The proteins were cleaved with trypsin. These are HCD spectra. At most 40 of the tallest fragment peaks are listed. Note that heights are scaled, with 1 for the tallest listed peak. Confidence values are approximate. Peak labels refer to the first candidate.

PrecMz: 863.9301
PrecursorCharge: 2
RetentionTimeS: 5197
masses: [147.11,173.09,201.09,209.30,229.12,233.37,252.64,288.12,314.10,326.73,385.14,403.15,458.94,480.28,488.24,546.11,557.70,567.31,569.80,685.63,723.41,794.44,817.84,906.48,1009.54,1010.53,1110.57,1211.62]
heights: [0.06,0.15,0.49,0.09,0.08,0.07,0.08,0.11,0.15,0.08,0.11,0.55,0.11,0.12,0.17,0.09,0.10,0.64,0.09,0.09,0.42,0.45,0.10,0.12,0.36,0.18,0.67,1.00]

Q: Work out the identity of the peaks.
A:
147.11: y1 +K
480.28: y4 +LGY
567.31: y5 +S
723.41: y7 +GV
794.44: y8 +A
1009.54: y10 +SQ
1110.57: y11 +T
1211.62: y12 +T
201.09: b2 +AE
288.12: b3 +S
403.15: b4 +D
385.14: b4-H2O
173.09: a2
229.12: internal-DI

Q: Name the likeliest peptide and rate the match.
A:
  AESDITTSQAGVSLGYK (confidence 99%)

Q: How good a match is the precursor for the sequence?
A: From the calculated m/z, 863.9283, an error of +2.0 ppm follows.

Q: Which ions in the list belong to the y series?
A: y1, y4, y5, y7, y8, y10, y11 and y12.